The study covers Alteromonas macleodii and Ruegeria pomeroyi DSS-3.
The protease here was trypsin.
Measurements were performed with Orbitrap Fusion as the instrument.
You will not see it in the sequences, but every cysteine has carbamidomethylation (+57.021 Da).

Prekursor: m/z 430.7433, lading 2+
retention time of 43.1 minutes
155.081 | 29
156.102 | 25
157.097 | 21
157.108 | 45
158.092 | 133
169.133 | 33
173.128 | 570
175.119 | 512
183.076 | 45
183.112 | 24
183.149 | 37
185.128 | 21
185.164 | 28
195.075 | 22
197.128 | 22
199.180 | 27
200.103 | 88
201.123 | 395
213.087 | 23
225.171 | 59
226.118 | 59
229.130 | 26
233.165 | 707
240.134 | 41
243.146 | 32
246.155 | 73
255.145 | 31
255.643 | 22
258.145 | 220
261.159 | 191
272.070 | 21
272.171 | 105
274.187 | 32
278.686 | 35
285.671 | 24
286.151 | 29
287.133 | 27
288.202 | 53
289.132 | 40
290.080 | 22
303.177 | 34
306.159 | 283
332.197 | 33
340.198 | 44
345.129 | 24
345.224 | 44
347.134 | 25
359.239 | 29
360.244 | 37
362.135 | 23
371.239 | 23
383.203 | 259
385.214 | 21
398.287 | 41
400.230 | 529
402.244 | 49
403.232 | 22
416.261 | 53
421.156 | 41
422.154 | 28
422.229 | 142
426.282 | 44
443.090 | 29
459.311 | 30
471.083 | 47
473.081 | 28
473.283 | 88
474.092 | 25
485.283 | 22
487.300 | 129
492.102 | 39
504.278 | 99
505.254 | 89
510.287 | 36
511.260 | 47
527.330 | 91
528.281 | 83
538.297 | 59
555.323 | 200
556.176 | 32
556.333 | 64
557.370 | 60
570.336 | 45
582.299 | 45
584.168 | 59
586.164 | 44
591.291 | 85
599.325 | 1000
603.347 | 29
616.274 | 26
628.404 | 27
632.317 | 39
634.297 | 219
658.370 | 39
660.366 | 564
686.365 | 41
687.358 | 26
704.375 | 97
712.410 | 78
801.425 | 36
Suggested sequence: FIAQPGAR as its M+1 isotope
How sure: 0.90
Other possibilities: nothing close
Molecular formula: C39H62N12O10
Calculated monoisotopic mass: 858.4712 Da
Observed mass: 859.472 Da (M+1 peak)
Order not fixed by the main ion series: none
Fragment ions:
  157.11 y1-18
  158.09 y1-17
  175.12 y1
  226.12 int. PGA
  229.13 y2-17
  233.17 a2
  243.15 b2-18
  246.16 y2
  261.16 b2
  286.15 y3-17
  303.18 y3
  332.20 b3
  383.20 y4-17
  400.23 y4
  511.26 y5-17
  582.30 y6-17
  599.33 y6
  712.41 y7
Probably co-isolated: TVGVTVER (2+), giving b2 201.12, b3 258.15, y3 403.23, y4 504.28, y5 603.35, y6 660.37